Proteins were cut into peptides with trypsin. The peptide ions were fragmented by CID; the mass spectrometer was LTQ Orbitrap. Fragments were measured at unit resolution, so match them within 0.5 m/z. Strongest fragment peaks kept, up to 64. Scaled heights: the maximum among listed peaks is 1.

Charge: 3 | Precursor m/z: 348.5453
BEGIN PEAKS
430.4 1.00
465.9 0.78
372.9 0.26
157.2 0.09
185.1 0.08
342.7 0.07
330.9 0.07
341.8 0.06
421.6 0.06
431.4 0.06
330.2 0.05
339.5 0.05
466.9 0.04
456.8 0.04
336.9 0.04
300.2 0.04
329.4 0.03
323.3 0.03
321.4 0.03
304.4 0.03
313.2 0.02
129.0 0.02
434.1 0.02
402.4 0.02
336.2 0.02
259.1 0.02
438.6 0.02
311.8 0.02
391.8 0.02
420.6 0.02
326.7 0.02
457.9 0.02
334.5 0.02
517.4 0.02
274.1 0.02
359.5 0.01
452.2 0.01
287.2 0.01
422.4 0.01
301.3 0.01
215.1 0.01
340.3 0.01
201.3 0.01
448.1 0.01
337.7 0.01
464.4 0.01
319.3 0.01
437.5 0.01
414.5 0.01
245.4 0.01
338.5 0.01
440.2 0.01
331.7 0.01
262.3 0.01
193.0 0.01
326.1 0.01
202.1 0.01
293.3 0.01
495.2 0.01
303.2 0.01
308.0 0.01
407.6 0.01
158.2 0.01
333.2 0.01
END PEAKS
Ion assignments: 323.3 = y5++; 372.9 = y6++ +V; 430.4 = y7++ +D; 465.9 = y8++ +A; 185.1 = b2+ +LA; 300.2 = b3+ +D; 157.2 = a2+ or y1-H2O+
Matches:
- LADVKDKVR - secure
Calculated monoisotopic mass: 1042.6135 Da | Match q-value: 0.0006 | Order taken from the database: K5-R9